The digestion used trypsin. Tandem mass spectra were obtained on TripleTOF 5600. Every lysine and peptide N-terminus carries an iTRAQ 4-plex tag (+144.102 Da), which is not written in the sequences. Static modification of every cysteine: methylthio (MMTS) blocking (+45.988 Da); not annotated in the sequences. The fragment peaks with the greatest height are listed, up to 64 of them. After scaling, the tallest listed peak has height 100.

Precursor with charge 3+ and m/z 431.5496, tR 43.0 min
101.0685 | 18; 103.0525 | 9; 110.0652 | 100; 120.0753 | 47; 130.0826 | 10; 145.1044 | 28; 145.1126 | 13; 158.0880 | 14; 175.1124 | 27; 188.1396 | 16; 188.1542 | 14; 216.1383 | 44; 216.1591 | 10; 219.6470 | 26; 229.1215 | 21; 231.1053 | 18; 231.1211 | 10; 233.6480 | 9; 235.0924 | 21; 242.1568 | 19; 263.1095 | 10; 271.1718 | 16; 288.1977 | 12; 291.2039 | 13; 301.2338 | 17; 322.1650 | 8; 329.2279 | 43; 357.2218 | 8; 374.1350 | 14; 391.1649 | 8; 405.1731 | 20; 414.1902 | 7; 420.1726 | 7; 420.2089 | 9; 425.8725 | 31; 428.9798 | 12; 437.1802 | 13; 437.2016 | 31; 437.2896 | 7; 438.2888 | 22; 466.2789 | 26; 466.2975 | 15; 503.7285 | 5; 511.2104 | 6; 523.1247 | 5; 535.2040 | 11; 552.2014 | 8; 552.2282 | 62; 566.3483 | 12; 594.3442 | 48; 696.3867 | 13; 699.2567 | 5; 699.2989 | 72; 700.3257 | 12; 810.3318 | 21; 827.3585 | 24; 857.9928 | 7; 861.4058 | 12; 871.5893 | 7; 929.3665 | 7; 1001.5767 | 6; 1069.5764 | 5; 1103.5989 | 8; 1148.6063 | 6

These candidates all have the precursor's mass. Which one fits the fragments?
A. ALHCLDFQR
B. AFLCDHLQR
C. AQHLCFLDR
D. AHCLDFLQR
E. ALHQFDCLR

The answer is E.

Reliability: 99%
Labelled peaks:
288.1977 → y2 +LR
437.2016 → y3 +C
552.2282 → y4 +D
699.2989 → y5 +F
827.3585 → y6 +Q
329.2279 → b2 +AL
466.2975 → b3 +H
233.6480 → b3^2
594.3442 → b4 +Q
271.1718 → y2-NH3
420.1726 → y3-NH3
535.2040 → y4-NH3
810.3318 → y6-NH3
405.1731 → y6-H2O^2
420.2089 → b6-NH3^2
188.1542 → a1
301.2338 → a2
438.2888 → a3
425.8725 → precursor-NH3^3
391.1649 → int. QFD